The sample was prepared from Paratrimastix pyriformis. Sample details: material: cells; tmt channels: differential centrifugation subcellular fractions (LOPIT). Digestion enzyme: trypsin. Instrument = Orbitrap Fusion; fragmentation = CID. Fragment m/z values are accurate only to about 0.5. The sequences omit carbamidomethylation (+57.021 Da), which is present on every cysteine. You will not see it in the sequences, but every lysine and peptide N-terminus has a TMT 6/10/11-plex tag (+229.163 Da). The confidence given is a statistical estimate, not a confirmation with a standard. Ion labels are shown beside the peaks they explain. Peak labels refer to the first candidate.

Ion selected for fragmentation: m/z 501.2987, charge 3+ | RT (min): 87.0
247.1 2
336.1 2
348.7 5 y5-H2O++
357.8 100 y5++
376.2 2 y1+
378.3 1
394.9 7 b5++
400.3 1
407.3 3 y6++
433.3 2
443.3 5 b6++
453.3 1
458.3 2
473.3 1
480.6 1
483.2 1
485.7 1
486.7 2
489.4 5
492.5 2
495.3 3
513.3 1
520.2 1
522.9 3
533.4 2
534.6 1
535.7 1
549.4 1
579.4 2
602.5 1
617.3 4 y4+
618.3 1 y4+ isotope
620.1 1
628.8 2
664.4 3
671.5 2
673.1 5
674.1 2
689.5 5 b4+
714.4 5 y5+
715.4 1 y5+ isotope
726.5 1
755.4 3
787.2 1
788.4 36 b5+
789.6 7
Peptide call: CVSIVPPSGK (confidence 0.99)
Modifications: only the fixed ones
Calculated mass: 1500.8740 Da
Precursor error: +0.2 ppm
Intensity explained: 72%
Bonds covered: 4 of 9
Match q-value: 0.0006
Neutral mass: 1500.874 Da
Stretches of unproven order: C1-I4, P7-G9